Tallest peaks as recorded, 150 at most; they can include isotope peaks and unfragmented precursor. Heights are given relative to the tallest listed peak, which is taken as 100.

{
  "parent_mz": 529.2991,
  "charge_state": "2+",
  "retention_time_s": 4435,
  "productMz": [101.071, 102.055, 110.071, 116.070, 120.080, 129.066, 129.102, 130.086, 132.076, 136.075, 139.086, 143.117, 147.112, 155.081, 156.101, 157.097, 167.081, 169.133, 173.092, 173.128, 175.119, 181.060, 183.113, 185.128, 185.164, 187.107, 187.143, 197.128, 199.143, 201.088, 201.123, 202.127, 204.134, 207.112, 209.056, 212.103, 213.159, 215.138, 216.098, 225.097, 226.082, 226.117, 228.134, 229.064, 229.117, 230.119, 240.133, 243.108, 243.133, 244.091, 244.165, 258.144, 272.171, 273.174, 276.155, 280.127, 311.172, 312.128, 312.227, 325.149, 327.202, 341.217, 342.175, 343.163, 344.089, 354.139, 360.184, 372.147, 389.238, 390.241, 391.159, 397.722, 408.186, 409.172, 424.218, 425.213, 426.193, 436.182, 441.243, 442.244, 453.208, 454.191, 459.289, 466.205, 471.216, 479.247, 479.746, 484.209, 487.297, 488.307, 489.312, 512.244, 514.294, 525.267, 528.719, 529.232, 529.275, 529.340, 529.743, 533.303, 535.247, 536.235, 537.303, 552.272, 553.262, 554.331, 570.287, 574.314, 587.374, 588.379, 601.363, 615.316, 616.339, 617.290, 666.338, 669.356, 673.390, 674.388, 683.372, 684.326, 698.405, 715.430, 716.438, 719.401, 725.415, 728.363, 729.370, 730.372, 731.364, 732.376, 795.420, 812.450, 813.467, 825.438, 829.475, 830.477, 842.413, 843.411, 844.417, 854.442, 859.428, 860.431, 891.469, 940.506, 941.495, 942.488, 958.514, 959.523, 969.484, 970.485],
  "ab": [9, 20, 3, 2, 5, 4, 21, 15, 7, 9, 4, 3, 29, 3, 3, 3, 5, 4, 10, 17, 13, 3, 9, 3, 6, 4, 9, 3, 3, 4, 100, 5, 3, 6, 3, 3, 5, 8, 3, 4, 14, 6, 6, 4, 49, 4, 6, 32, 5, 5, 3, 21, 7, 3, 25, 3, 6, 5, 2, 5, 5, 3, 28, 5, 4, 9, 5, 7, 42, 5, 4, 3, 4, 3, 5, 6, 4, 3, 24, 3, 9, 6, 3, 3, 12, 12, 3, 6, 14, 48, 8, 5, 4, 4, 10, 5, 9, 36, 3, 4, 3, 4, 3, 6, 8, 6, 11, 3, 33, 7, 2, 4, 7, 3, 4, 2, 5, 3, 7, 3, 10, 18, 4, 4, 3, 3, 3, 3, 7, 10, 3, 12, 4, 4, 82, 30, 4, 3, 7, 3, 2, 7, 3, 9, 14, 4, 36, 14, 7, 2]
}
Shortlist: {"VENQVVIEK": 0.99}
Theoretical neutral mass: 1056.5815 Da
Mass error: +2.0 ppm
Explained intensity: 64%
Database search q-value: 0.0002
Protein: Uncharacterized protein (VC_0913, Q9KTI9)
Location: 307-315
Precursor neutral mass: 1056.584 Da
Order taken from the database: none
Annotation: 101.071 [Imm-Q]; 102.055 [Imm-E]; 129.102 [y1-18]; 130.086 [y1-17]; 147.112 [y1]; 185.164 [VI-28 internal]; 199.143 [VV internal]; 201.123 [a2]; 202.127 [a2 13C]; 213.159 [VI internal]; 215.138 [IE-28 internal]; 216.098 [EN-28 internal]; 226.082 [EN-18 internal]; 228.134 [QV internal]; 229.117 [b2]; 230.119 [b2 13C]; 243.108 [NQ internal]; 243.133 [IE internal]; 244.091 [EN internal]; 258.144 [y2-18]; 276.155 [y2]; 312.227 [VVI internal]; 325.149 [b3-18]; 327.202 [QVV internal]; 342.175 [NQV internal]; 343.163 [b3]; 354.139 [ENQ-18 internal]; 372.147 [ENQ internal]; 389.238 [y3]; 390.241 [y3 13C]; 441.243 [NQVV internal]; 442.244 [NQVV internal 13C]; 453.208 [b4-18]; 454.191 [b4-17]; 471.216 [b4]; 488.307 [y4]; 489.312 [y4 13C]; 552.272 [b5-18]; 553.262 [b5-17]; 570.287 [b5]; 587.374 [y5]; 588.379 [y5 13C]; 669.356 [b6]; 698.405 [y6-17]; 715.430 [y6]; 716.438 [y6 13C]; 812.450 [y7-17]; 829.475 [y7]; 830.477 [y7 13C]; 940.506 [y8-18]; 941.495 [y8-17]; 958.514 [y8]; 959.523 [y8 13C]

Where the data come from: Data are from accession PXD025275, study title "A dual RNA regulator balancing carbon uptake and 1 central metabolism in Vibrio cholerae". The sample originates from Vibrio cholerae O1 biovar El Tor str. N16961. Anti-FLAG co-immunoprecipitation from mid-log LB cultures; SP3 cleanup, reduction, alkylation, trypsin digestion; nanoLC on Acclaim PepMap C18 (50 cm) coupled to Q Exactive Plus; Proteome Discoverer SequestHT search. Conditions of this sample: material: cell lysate immunoprecipitate; genotype: wild type with SPA-tagged vcdP over-expression plasmid; treatment: anti-FLAG pull-down; medium: LB; time: mid-log phase. enzyme=trypsin. Spectra from Q Exactive Plus, fragmentation method HCD.